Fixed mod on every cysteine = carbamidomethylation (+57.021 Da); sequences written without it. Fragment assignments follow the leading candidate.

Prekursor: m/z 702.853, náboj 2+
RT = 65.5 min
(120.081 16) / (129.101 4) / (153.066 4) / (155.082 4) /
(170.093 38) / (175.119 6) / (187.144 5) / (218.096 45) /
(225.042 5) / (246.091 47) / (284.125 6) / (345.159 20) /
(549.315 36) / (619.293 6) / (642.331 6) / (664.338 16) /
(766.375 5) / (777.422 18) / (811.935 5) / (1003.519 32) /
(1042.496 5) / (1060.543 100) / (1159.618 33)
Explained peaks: 1060.543: y10 | 246.091: b2 | 218.096: a2 | 549.315: y5 | 1159.618: y11 | 1003.519: y9 | 345.159: b3 | 777.422: y7 | 120.081: immonium F | 664.338: y6 | 175.119: y1 | 284.125: internal GPE | 155.082: internal GP
Assignment: NMVGPELN[Deamidated]GLFGR (prob. 99%)
Formula: C61H97N17O19S | Monoisotopic mass: 1403.6867 Da | Explained intensity: 82% | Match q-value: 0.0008 | From protein: CycA, cytochrome c2 (cycA, Q579S1) | Position in protein: 48-60 | Organism: Brucella abortus | Neutral mass: 1403.691 Da | Order not fixed by the main ion series: N1-M2, P5-E6, G9-G12

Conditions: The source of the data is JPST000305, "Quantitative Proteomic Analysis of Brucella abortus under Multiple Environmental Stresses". Species: Brucella abortus. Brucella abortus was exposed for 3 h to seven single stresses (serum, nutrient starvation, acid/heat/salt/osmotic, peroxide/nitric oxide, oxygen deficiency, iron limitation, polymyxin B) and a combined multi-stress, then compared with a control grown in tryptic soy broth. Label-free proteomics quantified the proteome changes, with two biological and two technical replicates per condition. Sample details: strain: 104-M; material: cells. The proteins were cleaved with trypsin. Mass spectrometer: Q Exactive.